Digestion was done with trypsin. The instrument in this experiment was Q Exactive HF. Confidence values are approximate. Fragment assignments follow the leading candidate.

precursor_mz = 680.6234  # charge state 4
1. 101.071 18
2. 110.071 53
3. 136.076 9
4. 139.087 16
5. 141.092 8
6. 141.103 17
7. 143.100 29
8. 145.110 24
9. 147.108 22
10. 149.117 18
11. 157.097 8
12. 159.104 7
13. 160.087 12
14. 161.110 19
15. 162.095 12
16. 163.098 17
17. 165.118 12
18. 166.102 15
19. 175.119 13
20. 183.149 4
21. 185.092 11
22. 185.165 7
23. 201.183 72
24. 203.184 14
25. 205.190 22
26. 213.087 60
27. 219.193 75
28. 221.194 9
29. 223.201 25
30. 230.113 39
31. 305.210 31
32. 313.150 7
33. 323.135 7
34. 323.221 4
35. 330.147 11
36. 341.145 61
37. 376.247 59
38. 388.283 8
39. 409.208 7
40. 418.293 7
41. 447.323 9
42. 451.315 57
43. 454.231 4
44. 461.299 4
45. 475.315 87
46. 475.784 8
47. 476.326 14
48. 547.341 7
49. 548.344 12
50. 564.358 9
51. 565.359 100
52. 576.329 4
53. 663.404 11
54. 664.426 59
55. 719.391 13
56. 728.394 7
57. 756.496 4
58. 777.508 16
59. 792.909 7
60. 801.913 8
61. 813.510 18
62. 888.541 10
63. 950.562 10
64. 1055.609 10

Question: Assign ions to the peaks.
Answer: 451.32: y1 | 565.36: y2 | 664.43: y3 | 777.51: y4 | 376.25: b1 | 475.32: b2 | 813.51: b6 | 950.56: b7 | 475.78: b7++ | 728.39: b12++ | 801.91: b13++ | 888.54: y5-NH3 | 719.39: b12-H2O++ | 792.91: b13-H2O++ | 447.32: a2 | 341.15: internal PDQ | 101.07: Q immonium | 110.07: H immonium | 305.21: intact tag

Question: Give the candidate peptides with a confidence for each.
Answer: (itraq8)-AVPLAGHVGFDSM(ox)PDQLVNK(itraq8), 99%

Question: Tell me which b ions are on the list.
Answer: b1, b2, b6, b7, b12 and b13.

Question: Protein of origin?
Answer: Septin (A0A3Q1F244), residues 16 to 35; it is shared, with other genes numbering 1.

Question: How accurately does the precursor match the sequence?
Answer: Calculated m/z 680.6229 implies an error of +0.8 ppm.